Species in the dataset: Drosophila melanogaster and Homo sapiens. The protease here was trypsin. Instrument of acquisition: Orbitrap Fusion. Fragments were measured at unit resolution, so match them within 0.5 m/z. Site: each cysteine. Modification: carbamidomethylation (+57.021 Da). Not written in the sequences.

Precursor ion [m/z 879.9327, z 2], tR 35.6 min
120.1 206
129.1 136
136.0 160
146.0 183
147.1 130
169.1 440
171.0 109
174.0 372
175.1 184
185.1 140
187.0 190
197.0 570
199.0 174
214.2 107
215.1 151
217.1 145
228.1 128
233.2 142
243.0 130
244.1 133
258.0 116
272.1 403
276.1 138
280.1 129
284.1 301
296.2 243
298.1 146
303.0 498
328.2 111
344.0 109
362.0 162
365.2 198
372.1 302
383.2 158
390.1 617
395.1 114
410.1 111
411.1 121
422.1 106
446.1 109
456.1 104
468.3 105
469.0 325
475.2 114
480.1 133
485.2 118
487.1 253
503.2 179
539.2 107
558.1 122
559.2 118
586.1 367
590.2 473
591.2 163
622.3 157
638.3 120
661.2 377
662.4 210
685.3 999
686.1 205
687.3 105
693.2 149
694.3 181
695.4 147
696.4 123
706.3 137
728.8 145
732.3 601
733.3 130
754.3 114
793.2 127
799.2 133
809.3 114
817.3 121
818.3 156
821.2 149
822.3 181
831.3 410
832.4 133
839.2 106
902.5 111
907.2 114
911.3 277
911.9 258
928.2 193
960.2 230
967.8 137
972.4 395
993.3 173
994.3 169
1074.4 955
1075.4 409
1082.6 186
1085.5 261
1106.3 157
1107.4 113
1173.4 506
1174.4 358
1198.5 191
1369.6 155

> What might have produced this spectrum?
1) [Acetyl]-MESPVVNEVAASLGGEK, 99%

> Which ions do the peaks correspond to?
{"a1+": 146.0, "b1+": 174.0, "y2-H2O+": 258.0, "y2+": 276.1, "b2+": 303.0, "a3+": 362.0, "b3-H2O+": 372.1, "y4+": 390.1, "b4-H2O+": 469.0, "y5-H2O+": 485.2, "b4+": 487.1, "y5+": 503.2, "a5+": 558.1, "b5+": 586.1, "y6+": 590.2, "y6+ iso1": 591.2, "y7+": 661.2, "y7+ iso1": 662.4, "b6+": 685.3, "b6+ iso1": 686.1, "y15++": 728.8, "y8+": 732.3, "y8+ iso1": 733.3, "b7+": 799.2, "y9+": 831.3, "y9+ iso1": 832.4, "b8-NH3+": 911.3, "y11+": 1074.4, "y11+ iso1": 1075.4, "y12+": 1173.4, "y12+ iso1": 1174.4, "b13+ or y14+": 1369.6}

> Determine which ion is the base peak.
The signal at m/z 685.3 is annotated b6+: the first 6 residues (MESPVV), charge 1+.

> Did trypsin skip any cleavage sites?
No.

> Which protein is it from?
Deterin (Det, Q9VEM2, Drosophila melanogaster), residues 1 to 17.

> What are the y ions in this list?
y2, y4, y5, y6, y7, y8, y9, y11, y12 and y15.